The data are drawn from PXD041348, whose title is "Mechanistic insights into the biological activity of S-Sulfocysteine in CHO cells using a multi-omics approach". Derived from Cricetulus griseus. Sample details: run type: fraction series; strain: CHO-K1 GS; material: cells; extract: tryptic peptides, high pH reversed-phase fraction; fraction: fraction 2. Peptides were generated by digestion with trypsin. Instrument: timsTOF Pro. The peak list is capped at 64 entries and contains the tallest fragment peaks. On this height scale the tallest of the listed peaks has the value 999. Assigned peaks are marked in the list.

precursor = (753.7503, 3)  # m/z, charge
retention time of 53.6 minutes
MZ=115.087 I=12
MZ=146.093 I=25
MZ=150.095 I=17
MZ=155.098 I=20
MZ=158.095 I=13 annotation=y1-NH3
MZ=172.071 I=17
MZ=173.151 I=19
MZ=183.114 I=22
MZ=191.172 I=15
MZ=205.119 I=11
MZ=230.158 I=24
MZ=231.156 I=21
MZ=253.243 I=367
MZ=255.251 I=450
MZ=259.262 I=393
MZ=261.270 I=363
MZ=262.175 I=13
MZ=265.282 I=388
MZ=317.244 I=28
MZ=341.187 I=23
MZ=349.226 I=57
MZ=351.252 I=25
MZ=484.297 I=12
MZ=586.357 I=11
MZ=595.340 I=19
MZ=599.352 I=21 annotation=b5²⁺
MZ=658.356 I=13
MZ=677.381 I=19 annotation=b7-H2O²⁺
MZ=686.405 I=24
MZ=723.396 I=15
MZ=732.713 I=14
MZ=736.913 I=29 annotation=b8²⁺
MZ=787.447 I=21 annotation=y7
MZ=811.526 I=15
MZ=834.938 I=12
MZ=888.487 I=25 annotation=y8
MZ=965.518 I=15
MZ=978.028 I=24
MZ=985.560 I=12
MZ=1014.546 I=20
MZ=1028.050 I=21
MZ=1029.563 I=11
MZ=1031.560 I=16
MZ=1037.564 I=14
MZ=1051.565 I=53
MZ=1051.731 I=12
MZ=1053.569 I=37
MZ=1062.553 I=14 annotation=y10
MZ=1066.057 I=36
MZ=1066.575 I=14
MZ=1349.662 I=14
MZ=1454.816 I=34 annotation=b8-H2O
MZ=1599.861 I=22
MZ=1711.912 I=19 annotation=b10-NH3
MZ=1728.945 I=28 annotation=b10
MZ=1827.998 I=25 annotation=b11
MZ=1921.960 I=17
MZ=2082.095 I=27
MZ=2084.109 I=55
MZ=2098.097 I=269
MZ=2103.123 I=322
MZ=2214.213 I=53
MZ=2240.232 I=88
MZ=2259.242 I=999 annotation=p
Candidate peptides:
#1 (tmtpro)-EK(tmtpro)TETSSTQQVAVSR - likely